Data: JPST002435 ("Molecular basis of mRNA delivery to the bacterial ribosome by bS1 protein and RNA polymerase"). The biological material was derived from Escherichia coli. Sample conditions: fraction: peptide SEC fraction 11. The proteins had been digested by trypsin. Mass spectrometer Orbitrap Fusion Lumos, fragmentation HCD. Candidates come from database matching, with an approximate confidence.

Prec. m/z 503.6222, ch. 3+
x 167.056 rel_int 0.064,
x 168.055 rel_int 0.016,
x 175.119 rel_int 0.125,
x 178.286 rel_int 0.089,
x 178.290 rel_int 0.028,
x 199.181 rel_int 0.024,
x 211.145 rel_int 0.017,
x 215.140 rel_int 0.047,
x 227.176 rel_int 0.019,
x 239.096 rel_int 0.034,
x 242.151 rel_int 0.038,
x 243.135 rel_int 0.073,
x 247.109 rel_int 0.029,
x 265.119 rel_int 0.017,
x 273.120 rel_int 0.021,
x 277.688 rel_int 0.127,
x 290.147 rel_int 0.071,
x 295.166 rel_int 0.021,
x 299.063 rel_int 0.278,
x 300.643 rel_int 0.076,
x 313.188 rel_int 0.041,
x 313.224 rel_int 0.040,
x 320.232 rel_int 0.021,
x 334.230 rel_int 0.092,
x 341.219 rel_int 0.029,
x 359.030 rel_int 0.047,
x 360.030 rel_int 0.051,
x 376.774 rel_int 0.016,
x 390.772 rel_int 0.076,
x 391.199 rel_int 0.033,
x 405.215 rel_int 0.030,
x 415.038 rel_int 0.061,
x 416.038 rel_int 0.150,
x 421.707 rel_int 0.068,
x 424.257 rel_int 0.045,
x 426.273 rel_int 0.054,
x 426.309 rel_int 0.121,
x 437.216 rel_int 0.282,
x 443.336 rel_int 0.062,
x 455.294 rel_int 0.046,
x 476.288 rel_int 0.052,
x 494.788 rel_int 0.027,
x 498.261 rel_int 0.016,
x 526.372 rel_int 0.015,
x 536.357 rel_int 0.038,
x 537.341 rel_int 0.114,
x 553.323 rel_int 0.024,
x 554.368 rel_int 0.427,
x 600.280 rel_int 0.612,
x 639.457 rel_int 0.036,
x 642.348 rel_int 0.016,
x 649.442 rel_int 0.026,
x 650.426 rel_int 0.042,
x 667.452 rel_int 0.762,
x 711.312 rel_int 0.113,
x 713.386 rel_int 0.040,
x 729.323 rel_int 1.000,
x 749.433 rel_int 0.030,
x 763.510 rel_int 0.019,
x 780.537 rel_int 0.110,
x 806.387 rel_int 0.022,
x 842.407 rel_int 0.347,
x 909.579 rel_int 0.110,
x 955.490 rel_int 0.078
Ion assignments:
- 729.323: y5
- 667.452: b6
- 600.280: y4
- 554.368: b5
- 842.407: y6
- 437.216: y3
- 277.688: b5^2
- 175.119: y1
- 426.309: b4
- 537.341: b5-NH3
- 711.312: y5-H2O
- 909.579: b8
- 780.537: b7
- 334.230: b6^2
- 955.490: y7
- 300.643: y4^2
- 390.772: b7^2
- 243.135: int LE
- 290.147: y2
- 421.707: y6^2
- 426.273: int LAIQ
- 215.140: int LE-CO
- 455.294: b8^2
- 650.426: b6-NH3
- 313.188: int AIQ
- 313.224: b3
- 242.151: int IQ
- 536.357: b5-H2O
- 639.457: a6
- 649.442: b6-H2O
- 199.181: int IL-CO
- 273.120: y2-NH3
- 227.176: int IL
- 763.510: b7-NH3
- 526.372: a5
Suggested sequence: KLAIQILEYFDR - firm
Modified residues: none
Calculated monoisotopic mass: 1507.8399 Da
Explained intensity: 79%
Cleavages seen: 9 of 11
Protein match: Selenocysteine-specific elongation factor (selB, P14081)
Position in protein: 581-592
Organism: Escherichia coli
Neutral mass: 1507.845 Da